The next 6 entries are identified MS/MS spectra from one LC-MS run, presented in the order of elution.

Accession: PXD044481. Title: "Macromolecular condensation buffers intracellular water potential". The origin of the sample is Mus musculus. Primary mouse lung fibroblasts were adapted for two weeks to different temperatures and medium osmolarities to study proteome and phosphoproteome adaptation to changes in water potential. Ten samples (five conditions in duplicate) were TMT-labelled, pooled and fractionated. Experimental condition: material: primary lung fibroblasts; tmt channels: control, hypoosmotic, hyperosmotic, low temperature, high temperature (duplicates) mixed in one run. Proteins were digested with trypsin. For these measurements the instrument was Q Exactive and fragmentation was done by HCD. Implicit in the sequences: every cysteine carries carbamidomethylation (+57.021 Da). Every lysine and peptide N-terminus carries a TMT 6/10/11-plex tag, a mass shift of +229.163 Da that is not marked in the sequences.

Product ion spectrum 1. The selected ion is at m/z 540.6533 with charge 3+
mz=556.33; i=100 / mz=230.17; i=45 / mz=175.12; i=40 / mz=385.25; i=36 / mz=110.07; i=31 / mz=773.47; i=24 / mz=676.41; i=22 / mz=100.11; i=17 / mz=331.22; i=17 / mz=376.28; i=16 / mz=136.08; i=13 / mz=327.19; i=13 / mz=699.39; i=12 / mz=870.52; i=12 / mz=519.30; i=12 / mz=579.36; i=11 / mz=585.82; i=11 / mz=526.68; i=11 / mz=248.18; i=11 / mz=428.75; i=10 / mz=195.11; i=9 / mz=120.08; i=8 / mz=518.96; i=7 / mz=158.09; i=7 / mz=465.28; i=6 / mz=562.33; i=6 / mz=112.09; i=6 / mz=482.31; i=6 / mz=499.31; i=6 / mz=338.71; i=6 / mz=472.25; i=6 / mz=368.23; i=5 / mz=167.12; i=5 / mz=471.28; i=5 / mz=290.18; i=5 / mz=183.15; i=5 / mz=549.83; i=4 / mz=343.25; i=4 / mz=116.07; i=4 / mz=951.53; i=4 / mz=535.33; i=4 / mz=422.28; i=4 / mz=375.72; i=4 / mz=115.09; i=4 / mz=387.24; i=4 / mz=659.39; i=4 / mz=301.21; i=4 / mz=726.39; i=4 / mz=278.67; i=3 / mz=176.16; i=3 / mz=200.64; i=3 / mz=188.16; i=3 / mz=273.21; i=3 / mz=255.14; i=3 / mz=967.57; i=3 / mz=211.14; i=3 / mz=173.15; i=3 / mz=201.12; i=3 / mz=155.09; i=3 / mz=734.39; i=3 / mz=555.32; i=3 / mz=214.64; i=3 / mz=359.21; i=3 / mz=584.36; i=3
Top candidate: TPAGPPPPPPPPLR (0.99)
Modified residues: only the fixed ones | Organism: Mus musculus | Precursor neutral mass: 1618.938 Da | Order not shown by the fragments: P2-A3, P12-L13
Peaks accounted for:
ion	m/z
y1	175.12
y3	385.25
y4	482.31
y5	579.36
y5^2	290.18
y6	676.41
y6^2	338.71
y7	773.47
y7^2	387.24
y8	870.52
y9	967.57
b1	331.22
b3	499.31
b4	556.33
y1-NH3	158.09
y3-NH3	368.23
y4-NH3	465.28
y5-NH3	562.33
y6-NH3	659.39
internal-PP-CO	167.12
internal-PL-CO	183.15
internal-PP	195.11
internal-PL	211.14
R-NH3 immonium	112.09
cleaved tag	230.17

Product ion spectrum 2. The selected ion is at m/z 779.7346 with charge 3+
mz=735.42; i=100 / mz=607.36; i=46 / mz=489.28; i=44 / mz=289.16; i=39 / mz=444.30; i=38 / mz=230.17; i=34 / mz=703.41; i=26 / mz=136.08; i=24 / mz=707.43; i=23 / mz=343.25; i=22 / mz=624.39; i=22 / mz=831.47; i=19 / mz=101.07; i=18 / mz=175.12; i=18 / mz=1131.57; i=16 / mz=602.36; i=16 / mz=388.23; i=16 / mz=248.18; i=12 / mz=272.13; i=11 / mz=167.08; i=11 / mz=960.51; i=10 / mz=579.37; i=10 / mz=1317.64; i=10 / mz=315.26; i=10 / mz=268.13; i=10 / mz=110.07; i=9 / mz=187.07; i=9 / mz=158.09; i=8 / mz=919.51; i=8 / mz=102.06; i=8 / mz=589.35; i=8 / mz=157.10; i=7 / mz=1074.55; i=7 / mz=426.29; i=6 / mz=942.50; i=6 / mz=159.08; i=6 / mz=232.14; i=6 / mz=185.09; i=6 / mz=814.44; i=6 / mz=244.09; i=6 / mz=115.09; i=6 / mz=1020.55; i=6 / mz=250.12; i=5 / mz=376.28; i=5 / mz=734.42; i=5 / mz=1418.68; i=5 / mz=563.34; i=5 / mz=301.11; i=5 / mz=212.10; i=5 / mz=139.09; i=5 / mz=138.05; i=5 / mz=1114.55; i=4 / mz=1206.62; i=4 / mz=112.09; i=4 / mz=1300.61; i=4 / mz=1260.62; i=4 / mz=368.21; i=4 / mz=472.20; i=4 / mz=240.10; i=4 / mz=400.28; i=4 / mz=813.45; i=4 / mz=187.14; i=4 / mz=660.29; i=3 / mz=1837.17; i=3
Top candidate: ITYQPSTGEGNEQTITVGGR (0.99)
Modified residues: only the fixed ones | Organism: Mus musculus | Precursor neutral mass: 2336.182 Da | Order not shown by the fragments: P5-S6
Peaks accounted for:
ion	m/z
y1	175.12
y2	232.14
y3	289.16
y4	388.23
y5	489.28
y6	602.36
y7	703.41
y8	831.47
y9	960.51
y10	1074.55
y11	1131.57
y12	1260.62
y13	1317.64
y14	1418.68
b1	343.25
b2	444.30
b3	607.36
b4	735.42
b6	919.51
b7	1020.55
b9	1206.62
y1-NH3	158.09
y3-NH3	272.13
y8-H2O	813.45
y8-NH3	814.44
y9-H2O	942.50
y11-NH3	1114.55
y13-NH3	1300.61
b2-H2O	426.29
b3-H2O	589.35
a1	315.26
a3	579.37
a4	707.43
internal-VG	157.10
internal-TG	159.08
internal-PS-H2O	167.08
internal-PS	185.09
internal-GE	187.07
internal-NE	244.09
internal-EGN	301.11
internal-PSTGE	472.20
Q immonium	101.07
E immonium	102.06
R-NH3 immonium	112.09
Y immonium	136.08
cleaved tag	230.17

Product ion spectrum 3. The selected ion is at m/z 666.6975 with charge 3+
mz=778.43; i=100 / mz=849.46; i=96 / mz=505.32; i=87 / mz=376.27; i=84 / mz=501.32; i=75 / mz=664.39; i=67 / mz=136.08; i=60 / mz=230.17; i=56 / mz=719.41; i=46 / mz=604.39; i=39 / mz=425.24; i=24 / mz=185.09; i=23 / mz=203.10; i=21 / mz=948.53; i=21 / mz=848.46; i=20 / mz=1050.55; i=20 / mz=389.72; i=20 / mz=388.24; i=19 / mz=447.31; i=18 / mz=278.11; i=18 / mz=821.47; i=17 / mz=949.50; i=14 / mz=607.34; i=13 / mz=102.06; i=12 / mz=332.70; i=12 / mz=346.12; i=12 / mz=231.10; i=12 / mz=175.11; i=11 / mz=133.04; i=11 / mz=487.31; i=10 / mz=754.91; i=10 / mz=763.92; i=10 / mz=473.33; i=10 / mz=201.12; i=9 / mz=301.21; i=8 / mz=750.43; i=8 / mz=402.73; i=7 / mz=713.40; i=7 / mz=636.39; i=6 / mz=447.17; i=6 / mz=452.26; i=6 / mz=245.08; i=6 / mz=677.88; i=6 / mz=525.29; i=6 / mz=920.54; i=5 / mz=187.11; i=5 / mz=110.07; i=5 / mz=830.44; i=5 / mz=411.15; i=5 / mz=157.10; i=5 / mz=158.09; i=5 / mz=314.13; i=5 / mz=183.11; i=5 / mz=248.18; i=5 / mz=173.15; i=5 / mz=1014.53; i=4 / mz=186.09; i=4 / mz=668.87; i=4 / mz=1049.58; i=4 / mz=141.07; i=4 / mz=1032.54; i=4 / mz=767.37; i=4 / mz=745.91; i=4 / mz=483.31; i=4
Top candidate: ASLYNAVTTEDVEK (0.99)
Modified residues: only the fixed ones | Organism: Mus musculus | Precursor neutral mass: 1997.071 Da | Order not shown by the fragments: none
Peaks accounted for:
ion	m/z
y1	376.27
y2	505.32
y3	604.39
y4	719.41
y5	848.46
y6	949.50
y7	1050.55
b1	301.21
b2	388.24
b3	501.32
b4	664.39
b5	778.43
b6	849.46
b7	948.53
b8	1049.58
y2-H2O	487.31
y5-H2O	830.44
y7-H2O	1032.54
b3-H2O	483.31
a3	473.33
a4	636.39
a5	750.43
a6	821.47
a7	920.54
internal-NA-CO	158.09
internal-TT-CO	175.11
internal-SL-H2O	183.11
internal-TT-H2O	185.09
internal-NA	186.09
internal-SL	201.12
internal-TT	203.10
internal-TE	231.10
internal-ED	245.08
internal-YN	278.11
internal-TED	346.12
internal-TTED	447.17
E immonium	102.06
Y immonium	136.08
cleaved tag	230.17

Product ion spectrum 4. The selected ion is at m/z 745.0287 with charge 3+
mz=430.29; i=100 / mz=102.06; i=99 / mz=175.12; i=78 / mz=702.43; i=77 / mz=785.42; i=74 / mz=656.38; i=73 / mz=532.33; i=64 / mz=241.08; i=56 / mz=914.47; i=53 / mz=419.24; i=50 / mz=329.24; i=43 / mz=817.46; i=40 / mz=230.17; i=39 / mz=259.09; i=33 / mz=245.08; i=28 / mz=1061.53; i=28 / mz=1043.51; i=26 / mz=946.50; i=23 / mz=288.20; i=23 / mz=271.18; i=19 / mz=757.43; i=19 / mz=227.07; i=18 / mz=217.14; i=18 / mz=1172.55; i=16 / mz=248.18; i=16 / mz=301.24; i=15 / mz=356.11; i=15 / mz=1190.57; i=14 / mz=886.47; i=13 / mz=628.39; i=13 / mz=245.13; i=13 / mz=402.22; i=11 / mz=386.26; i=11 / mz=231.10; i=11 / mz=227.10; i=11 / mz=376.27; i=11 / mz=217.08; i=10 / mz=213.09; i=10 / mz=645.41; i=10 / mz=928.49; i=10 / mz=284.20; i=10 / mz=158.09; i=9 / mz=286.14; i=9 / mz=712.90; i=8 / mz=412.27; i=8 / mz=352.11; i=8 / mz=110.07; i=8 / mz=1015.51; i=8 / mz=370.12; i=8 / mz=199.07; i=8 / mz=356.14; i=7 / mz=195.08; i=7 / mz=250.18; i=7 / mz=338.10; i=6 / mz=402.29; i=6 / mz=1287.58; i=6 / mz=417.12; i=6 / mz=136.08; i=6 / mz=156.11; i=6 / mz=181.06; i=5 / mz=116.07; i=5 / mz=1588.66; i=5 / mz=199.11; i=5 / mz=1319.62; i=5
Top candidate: VTPEEEEEDEDGIIMIR (0.99)
Modified residues: only the fixed ones | Organism: Mus musculus | Precursor neutral mass: 2232.064 Da | Order not shown by the fragments: P3-E4
Peaks accounted for:
ion	m/z
y1	175.12
y2	288.20
y3	419.24
y4	532.33
y5	645.41
y6	702.43
y7	817.46
y8	946.50
y9	1061.53
y10	1190.57
y11	1319.62
b1	329.24
b2	430.29
b4	656.38
b5	785.42
b6	914.47
b7	1043.51
b8	1172.55
b9	1287.58
b12	1588.66
y1-NH3	158.09
y2-NH3	271.18
y3-NH3	402.22
y5-NH3	628.39
y8-H2O	928.49
b2-H2O	412.27
a1	301.24
a2	402.29
a5	757.43
a6	886.47
a7	1015.51
internal-TP	199.11
internal-ED-CO	217.08
internal-IM-CO	217.14
internal-ED-H2O	227.07
internal-PE	227.10
internal-EE-CO	231.10
internal-EE-H2O	241.08
internal-ED	245.08
internal-IM	245.13
internal-EE	259.09
internal-GII	284.20
internal-DGI	286.14
internal-PEE	356.14
internal-DEDG	417.12
E immonium	102.06
cleaved tag	230.17

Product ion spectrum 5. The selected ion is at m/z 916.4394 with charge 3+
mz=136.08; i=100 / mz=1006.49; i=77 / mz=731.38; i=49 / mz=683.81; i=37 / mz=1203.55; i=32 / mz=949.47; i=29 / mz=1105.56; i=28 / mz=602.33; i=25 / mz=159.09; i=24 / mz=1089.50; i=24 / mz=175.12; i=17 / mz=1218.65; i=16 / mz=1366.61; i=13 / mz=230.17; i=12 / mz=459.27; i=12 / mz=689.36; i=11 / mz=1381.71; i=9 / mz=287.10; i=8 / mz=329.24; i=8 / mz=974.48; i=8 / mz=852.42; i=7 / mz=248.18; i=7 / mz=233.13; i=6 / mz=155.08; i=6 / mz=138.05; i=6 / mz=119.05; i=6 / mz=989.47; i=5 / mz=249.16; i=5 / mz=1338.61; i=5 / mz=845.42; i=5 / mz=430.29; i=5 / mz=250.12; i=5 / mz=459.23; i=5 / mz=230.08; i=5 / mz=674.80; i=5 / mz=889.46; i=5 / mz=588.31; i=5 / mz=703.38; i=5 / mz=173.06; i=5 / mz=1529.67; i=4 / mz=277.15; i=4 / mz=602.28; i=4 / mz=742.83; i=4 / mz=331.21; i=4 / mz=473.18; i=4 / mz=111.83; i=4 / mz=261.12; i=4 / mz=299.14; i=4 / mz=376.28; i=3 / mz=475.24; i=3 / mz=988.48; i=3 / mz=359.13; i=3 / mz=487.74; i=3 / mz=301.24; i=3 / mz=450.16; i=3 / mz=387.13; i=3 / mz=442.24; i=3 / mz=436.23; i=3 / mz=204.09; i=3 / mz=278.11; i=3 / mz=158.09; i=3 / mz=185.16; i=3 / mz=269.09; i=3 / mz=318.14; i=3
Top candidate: VTGDEWGDNYYLVGPYTEQGVR (0.99)
Modified residues: only the fixed ones | Organism: Mus musculus | Precursor neutral mass: 2746.296 Da | Order not shown by the fragments: G3-D4, W6-G7, G20-V21
Peaks accounted for:
ion	m/z
y1	175.12
y3	331.21
y4	459.27
y5	588.31
y6	689.36
y7	852.42
y8	949.47
y8^2	475.24
y9	1006.49
y10	1105.56
y11	1218.65
y12	1381.71
b1	329.24
b2	430.29
b4	602.33
b5	731.38
b7	974.48
b8	1089.50
b9	1203.55
b10	1366.61
b11	1529.67
y1-NH3	158.09
y4-NH3	442.24
y9-H2O	988.48
y9-NH3	989.47
a1	301.24
a5	703.38
a10	1338.61
internal-GP	155.08
internal-GD	173.06
internal-DN	230.08
internal-PY-CO	233.13
internal-YL-CO	249.16
internal-NY-CO	250.12
internal-PY	261.12
internal-YL	277.15
internal-NY	278.11
internal-GDN	287.10
internal-GPY	318.14
internal-WGD	359.13
internal-GDNY	450.16
internal-WGDN	473.18
Y immonium	136.08
W immonium	159.09
cleaved tag	230.17

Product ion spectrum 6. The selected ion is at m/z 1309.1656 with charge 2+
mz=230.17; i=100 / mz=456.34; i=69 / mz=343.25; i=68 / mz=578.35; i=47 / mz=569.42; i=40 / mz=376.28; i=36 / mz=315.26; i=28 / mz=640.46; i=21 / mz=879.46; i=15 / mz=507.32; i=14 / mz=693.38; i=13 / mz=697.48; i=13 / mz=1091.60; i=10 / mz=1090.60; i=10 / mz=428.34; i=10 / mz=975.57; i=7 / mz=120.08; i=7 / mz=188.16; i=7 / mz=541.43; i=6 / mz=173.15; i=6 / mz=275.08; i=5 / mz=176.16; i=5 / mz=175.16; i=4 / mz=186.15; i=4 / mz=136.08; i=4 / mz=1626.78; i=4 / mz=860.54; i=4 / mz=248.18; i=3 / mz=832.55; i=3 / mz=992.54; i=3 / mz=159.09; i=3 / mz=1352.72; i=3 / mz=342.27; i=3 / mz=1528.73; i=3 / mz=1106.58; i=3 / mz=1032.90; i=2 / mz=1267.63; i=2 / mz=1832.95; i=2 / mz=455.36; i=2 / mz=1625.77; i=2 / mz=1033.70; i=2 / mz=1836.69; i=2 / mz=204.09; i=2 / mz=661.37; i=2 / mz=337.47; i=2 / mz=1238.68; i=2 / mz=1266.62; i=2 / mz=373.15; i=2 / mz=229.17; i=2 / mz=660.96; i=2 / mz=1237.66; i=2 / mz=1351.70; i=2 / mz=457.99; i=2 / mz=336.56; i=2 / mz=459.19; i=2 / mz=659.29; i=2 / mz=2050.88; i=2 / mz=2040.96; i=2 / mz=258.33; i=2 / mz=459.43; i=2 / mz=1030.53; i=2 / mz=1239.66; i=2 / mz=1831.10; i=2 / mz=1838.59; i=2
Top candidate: LLLAGYDDFNCNIWDAMK (0.99)
Modified residues: only the fixed ones | Organism: Mus musculus | Precursor neutral mass: 2616.317 Da | Order not shown by the fragments: none
Peaks accounted for:
ion	m/z
y1	376.28
y2	507.32
y3	578.35
y4	693.38
y5	879.46
y6	992.54
y7	1106.58
y8	1266.62
b1	343.25
b2	456.34
b3	569.42
b4	640.46
b5	697.48
b6	860.54
b7	975.57
b8	1090.60
b9	1237.66
b10	1351.70
b12	1625.77
a1	315.26
a2	428.34
a3	541.43
a6	832.55
internal-NC	275.08
internal-WDA	373.15
F immonium	120.08
Y immonium	136.08
W immonium	159.09
cleaved tag	230.17
b8 isotope	1091.60
y8 isotope	1267.63
b10 isotope	1352.72
b12 isotope	1626.78